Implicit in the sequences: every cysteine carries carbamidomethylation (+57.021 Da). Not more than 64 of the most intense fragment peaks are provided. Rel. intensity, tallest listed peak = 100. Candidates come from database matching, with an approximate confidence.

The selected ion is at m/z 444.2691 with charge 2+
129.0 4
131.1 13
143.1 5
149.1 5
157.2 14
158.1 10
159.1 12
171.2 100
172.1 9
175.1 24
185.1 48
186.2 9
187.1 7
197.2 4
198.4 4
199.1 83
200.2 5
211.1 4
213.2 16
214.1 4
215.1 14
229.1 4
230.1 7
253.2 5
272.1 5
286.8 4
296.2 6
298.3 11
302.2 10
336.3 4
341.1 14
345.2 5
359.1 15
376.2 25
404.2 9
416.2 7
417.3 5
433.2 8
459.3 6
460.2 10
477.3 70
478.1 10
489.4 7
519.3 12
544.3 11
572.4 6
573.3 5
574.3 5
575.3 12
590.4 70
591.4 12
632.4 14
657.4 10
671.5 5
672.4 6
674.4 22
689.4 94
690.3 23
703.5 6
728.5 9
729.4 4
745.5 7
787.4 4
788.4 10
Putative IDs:
1) VVVLTGSGR, almost certain, 99%
Molecular formula: C38H70N12O12
Calculated monoisotopic mass: 886.5236 Da
Precursor error: +0.0 ppm
Share of listed intensity explained: 62%
From protein: Enoyl-CoA hydratase/isomerase (MSMEG_4299, A0R088)
Residues: 53-61
Organism: Mycolicibacterium smegmatis
Peak assignments:
- 175.1: y1
- 376.2: y4
- 477.3: y5
- 590.4: y6
- 689.4: y7
- 345.2: y7++
- 788.4: y8
- 199.1: b2
- 298.3: b3
- 157.2: y1-H2O
- 215.1: y2-NH3
- 359.1: y4-NH3
- 459.3: y5-H2O
- 460.2: y5-NH3
- 671.5: y7-H2O
- 672.4: y7-NH3
- 171.2: a2
- 478.1: y5 M+1
- 591.4: y6 M+1
- 690.3: y7 M+1

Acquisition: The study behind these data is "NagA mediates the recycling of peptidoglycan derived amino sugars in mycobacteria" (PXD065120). The sample under study is from Mycolicibacterium smegmatis. The sample: material: whole cells; medium: Middlebrook 7H9; time: mid-exponential phase (OD600 0.8); genotype: wild type. Digest: trypsin. Spectra were acquired on Orbitrap Fusion. Fragment tolerance: 0.5 m/z.